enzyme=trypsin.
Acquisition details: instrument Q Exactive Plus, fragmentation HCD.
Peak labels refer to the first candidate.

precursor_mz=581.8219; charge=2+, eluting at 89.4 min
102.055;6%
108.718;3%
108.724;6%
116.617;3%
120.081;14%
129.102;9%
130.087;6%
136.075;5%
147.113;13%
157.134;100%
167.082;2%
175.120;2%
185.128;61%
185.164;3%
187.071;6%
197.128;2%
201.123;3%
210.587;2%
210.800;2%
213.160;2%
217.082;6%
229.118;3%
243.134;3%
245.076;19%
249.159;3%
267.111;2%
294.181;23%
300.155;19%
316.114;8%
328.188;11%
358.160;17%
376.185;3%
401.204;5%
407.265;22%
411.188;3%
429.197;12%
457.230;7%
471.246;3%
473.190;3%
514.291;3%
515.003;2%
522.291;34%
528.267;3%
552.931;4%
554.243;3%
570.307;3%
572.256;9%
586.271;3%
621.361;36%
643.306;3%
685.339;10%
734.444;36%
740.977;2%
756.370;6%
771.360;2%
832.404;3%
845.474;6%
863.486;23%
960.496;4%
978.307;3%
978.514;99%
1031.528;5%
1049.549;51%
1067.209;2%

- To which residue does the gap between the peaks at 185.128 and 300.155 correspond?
  The gap equals 115.027 and corresponds to aspartate (D), which has a residue mass of 115.027.

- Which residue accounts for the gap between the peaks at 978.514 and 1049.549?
  Observed difference: 71.035. Matching residue: alanine (A). Residue mass: 71.037.

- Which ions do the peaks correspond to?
  157.134 is a2, 978.514 is y8, 185.128 is b2, 1049.549 is y9, 621.361 is y5, 734.444 is y6, 522.291 is y4, 294.181 is y2, 863.486 is y7, 407.265 is y3, 300.155 is b3, 245.076 is DE internal, 358.160 is DEL internal, 120.081 is immonium F, 147.113 is y1, 429.197 is b4, 328.188 is LVD internal, 129.102 is y1-H2O, 316.114 is ADE internal, 457.230 is DELV internal, 217.082 is DE-CO internal, 187.071 is AD internal, 130.087 is y1-NH3, 756.370 is b7, 845.474 is y7-H2O, 102.055 is immonium E, 401.204 is a4, 960.496 is y8-H2O, 376.185 is DLF internal, 185.164 is LV-CO internal, 411.188 is b4-H2O, 243.134 is EL internal, 229.118 is DL internal, 201.123 is DL-CO internal, 213.160 is LV internal

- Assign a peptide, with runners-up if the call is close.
  LADELVDLFK
Confidence: very strong
Not ruled out: n/a

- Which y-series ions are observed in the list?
  y1, y2, y3, y4, y5, y6, y7, y8 and y9.

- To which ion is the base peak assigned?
  What appears at m/z 157.134 is a2, namely the first 2 residues (LA), charge 1+, minus CO.

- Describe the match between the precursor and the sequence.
  A theoretical m/z of 581.8213 puts the error at +1.0 ppm.